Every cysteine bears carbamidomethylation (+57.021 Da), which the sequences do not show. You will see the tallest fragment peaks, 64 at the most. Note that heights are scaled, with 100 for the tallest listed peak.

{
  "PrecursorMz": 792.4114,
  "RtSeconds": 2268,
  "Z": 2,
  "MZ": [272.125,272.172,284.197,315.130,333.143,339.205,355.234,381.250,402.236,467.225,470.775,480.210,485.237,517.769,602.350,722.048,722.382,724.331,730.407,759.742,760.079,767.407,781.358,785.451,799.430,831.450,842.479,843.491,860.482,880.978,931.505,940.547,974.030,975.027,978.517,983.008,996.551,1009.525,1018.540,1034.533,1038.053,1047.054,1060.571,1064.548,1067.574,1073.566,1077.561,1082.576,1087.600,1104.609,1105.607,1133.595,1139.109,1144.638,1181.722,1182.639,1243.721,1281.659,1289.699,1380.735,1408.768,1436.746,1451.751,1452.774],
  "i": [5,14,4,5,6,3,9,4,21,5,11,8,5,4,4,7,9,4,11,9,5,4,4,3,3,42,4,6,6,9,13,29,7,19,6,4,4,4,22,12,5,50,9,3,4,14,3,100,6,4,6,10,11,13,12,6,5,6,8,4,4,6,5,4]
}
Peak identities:
y4-H2O 315.130
y4 333.143
b3 355.234
y5 480.210
y7 724.331
y8 781.358
b7-H2O 785.451
b8-H2O 842.479
b8 860.482
b10-NH3 1087.600
b10 1104.609
a14 1408.768
b14 1436.746
Interpretation: QLILATYGPFFGAGE (0.80)
Measured neutral mass: 1582.808 Da

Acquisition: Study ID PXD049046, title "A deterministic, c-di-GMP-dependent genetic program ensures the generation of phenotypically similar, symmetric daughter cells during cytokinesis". In terms of species, the sample is from Myxococcus xanthus. The sample: material: cells; treatment: biotin 100 µM and cephalexin 35 µg/ml; time: 4 h; medium: 1% CTT liquid medium; extract: streptavidin enrichment of biotinylated proteins, on-bead tryptic digest. Enzymatic digestion was performed using trypsin. Note that the data were acquired on Orbitrap Exploris 480 with HCD fragmentation.